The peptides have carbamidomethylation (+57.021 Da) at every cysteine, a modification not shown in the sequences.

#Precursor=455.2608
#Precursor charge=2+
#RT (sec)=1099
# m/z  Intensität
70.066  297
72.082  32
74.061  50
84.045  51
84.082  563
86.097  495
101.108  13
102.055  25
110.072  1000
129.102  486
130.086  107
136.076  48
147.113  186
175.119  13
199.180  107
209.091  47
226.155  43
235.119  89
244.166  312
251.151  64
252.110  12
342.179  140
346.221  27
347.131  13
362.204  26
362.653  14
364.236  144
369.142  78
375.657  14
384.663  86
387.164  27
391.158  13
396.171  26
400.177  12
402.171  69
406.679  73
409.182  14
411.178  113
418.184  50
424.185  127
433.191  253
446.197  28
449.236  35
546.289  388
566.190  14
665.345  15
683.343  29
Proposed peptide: ILHPSSQK (prob. 0.99)
Modifications: none | Monoisotopic mass: 908.5080 Da | Precursor mass error: -1.0 ppm | Share of listed intensity explained: 73% | Bond coverage: 5 of 7 | Neutral mass: 908.507 Da
Labelled peaks:
* 70.066 = Imm-P
* 84.045 = Imm-Q-NH3
* 84.082 = Imm-K-NH3
* 86.097 = Imm-L/I
* 101.108 = Imm-K
* 110.072 = Imm-H
* 129.102 = y1-H2O+
* 130.086 = y1-NH3+
* 147.113 = y1+
* 199.180 = a2+
* 235.119 = int. HP
* 251.151 = int. LH
* 342.179 = y6++
* 346.221 = b3-H2O+
* 362.204 = y3+
* 364.236 = b3+
* 409.182 = int. HPSS
* 449.236 = y4+
* 546.289 = y5+
* 683.343 = y6+

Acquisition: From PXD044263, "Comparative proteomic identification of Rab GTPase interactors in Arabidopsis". Sample organism: Arabidopsis thaliana. The study sought candidate interactors of post-Golgi Rab GTPases in Arabidopsis roots. GFP-tagged RAB-A5c, RAB-A2a and RAB-G3f were pulled down with anti-GFP beads from crosslinked microsomes, with untagged wild-type Col-0 plants as control, about three replicates per line. Interactor lists were ranked by comparing the proteomes. Sample conditions: strain: Col-0; material: roots; treatment: naphthyl acetic acid; dose: 5 µM; time: 3 days after treatment (17 days growth); medium: 0.3x Murashige and Skoog, 1% sucrose, liquid; extract: anti-GFP co-immunoprecipitation of crosslinked microsomes. Digestion: trypsin. Acquisition instrument: Q Exactive.